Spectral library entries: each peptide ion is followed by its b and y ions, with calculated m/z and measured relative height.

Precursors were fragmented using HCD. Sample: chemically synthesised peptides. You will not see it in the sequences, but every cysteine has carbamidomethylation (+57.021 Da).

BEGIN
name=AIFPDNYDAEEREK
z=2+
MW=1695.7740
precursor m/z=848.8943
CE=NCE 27
147.113 / 10 = y1, 185.128 / 200 = b2, 332.197 / 70 = b3, 432.257 / 30 = y3,
561.299 / 40 = y4, 577.260 / 60 = y9^2, 634.773 / 40 = y10^2, 683.299 / 999 = y11^2,
690.342 / 20 = y5, 756.834 / 729 = y12^2, 761.379 / 90 = y6, 813.376 / 10 = y13^2,
876.406 / 70 = y7, 1039.469 / 40 = y8, 1153.512 / 50 = y9, 1268.539 / 40 = y10,
1365.592 / 290 = y11, 1512.660 / 40 = y12
END

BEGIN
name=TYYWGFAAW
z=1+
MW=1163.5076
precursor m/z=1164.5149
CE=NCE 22
205.097 / 20 = y1, 265.118 / 30 = b2, 276.134 / 80 = y2, 347.171 / 170 = y3,
428.182 / 150 = b3, 494.240 / 70 = y4, 551.261 / 150 = y5, 614.261 / 160 = b4,
671.282 / 160 = b5, 737.341 / 420 = y6, 818.351 / 450 = b6, 889.388 / 749 = b7,
900.404 / 240 = y7, 960.425 / 999 = b8
END

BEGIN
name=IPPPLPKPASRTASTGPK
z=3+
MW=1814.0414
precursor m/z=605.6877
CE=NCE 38
147.113 / 150 = y1, 211.144 / 290 = b2, 244.166 / 90 = y2, 301.187 / 70 = y3,
308.197 / 240 = b3, 402.235 / 30 = y4, 405.250 / 50 = b4, 489.267 / 30 = y5,
536.791 / 420 = y11^2, 600.838 / 80 = y12^2, 649.365 / 999 = y13^2, 661.352 / 30 = y7,
705.907 / 180 = y14^2, 754.433 / 539 = y15^2, 802.960 / 969 = y16^2, 975.522 / 30 = y10,
1072.575 / 579 = y11, 1200.670 / 50 = y12, 1297.722 / 390 = y13, 1410.806 / 40 = y14,
1507.859 / 40 = y15
END

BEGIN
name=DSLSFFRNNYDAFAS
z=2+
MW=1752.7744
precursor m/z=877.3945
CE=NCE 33
106.050 / 100 = y1, 177.087 / 360 = y2, 203.066 / 300 = b2, 316.150 / 180 = b3,
324.155 / 150 = y3, 395.193 / 20 = y4, 403.182 / 220 = b4, 541.257 / 60 = b9^2,
550.251 / 50 = b5, 622.788 / 100 = b10^2, 680.302 / 170 = b11^2, 697.319 / 40 = b6,
715.820 / 90 = b12^2, 853.420 / 170 = b7, 967.463 / 110 = b8, 1057.470 / 90 = y9,
1081.506 / 250 = b9, 1204.538 / 120 = y10, 1244.569 / 220 = b10, 1351.607 / 80 = y11,
1359.596 / 999 = b11, 1430.634 / 939 = b12, 1438.639 / 100 = y12, 1577.702 / 120 = b13
END

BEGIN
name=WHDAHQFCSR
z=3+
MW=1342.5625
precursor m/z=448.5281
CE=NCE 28
175.119 / 50 = y1, 211.594 / 10 = y3^2, 262.151 / 110 = y2, 285.129 / 30 = y4^2,
324.146 / 400 = b2, 349.158 / 70 = y5^2, 388.167 / 110 = b6^2, 417.687 / 190 = y6^2,
422.182 / 290 = y3, 439.172 / 80 = b3, 453.206 / 200 = y7^2, 510.210 / 50 = b4,
510.719 / 460 = y8^2, 569.250 / 679 = y4, 579.249 / 999 = y9^2, 647.268 / 100 = b5,
697.309 / 450 = y5, 834.368 / 60 = y6, 905.405 / 120 = y7, 1020.432 / 60 = y8
END

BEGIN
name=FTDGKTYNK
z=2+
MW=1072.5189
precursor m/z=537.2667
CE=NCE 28
147.113 / 348 = y1, 249.123 / 304 = b2, 261.156 / 217 = y2, 355.695 / 87 = y6^2,
364.150 / 43 = b3, 413.209 / 261 = y7^2, 421.172 / 43 = b4, 424.219 / 43 = y3,
463.733 / 652 = y8^2, 525.267 / 174 = y4, 653.362 / 87 = y5, 710.383 / 391 = y6,
813.378 / 43 = b7, 825.410 / 999 = y7, 926.458 / 478 = y8, 927.421 / 261 = b8
END

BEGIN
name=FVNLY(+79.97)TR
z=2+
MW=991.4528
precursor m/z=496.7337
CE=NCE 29
175.119 / 30 = y1, 247.144 / 150 = b2, 276.167 / 40 = y2, 361.187 / 60 = b3,
373.665 / 10 = y5^2, 423.199 / 10 = y6^2, 519.196 / 140 = y3, 632.280 / 170 = y4,
746.323 / 999 = y5, 845.392 / 100 = y6
END

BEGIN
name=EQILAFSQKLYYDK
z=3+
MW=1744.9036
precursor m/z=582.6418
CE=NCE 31
147.113 / 170 = y1, 258.108 / 230 = b2, 262.140 / 220 = y2, 371.193 / 40 = b3,
415.226 / 30 = y6^2, 425.203 / 170 = y3, 479.256 / 10 = y7^2, 522.772 / 250 = y8^2,
588.266 / 190 = y4, 596.306 / 559 = y9^2, 631.824 / 999 = y10^2, 688.366 / 829 = y11^2,
701.350 / 180 = y5, 744.909 / 320 = y12^2, 829.445 / 160 = y6, 957.504 / 70 = y7,
1044.536 / 280 = y8, 1191.604 / 120 = y9, 1262.642 / 110 = y10, 1375.726 / 10 = y11
END

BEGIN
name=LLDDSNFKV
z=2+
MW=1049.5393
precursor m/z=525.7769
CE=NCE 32
118.086 / 30 = y1, 227.175 / 270 = b2, 246.181 / 280 = y2, 342.202 / 50 = b3,
393.250 / 130 = y3, 457.229 / 10 = b4, 469.235 / 20 = y8^2, 507.293 / 50 = y4,
594.325 / 200 = y5, 709.352 / 180 = y6, 805.373 / 10 = b7, 824.378 / 999 = y7,
937.463 / 330 = y8
END

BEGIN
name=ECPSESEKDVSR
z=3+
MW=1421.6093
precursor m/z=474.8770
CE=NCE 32
175.119 / 30 = y1, 262.151 / 20 = y2, 290.081 / 60 = b2, 302.674 / 20 = y5^2,
361.219 / 90 = y3, 410.712 / 60 = y7^2, 475.233 / 70 = y8^2, 476.246 / 100 = y4,
518.749 / 310 = y9^2, 567.275 / 999 = y10^2, 604.341 / 80 = y5, 647.291 / 20 = y11^2,
733.384 / 40 = y6, 820.416 / 120 = y7, 949.458 / 80 = y8, 1036.491 / 120 = y9
END

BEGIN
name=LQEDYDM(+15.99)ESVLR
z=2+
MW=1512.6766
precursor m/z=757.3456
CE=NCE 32
175.119 / 250 = y1, 242.150 / 999 = b2, 288.203 / 190 = y2, 371.193 / 130 = b3,
387.271 / 110 = y3, 433.208 / 20 = y7^2, 474.303 / 270 = y4, 486.219 / 70 = b4,
514.740 / 30 = y8^2, 572.253 / 10 = y9^2, 603.346 / 210 = y5, 649.283 / 10 = b5,
700.804 / 20 = y11^2, 750.381 / 250 = y6, 764.310 / 10 = b6, 865.408 / 380 = y7,
1028.472 / 310 = y8, 1143.499 / 400 = y9, 1272.541 / 879 = y10, 1400.600 / 20 = y11
END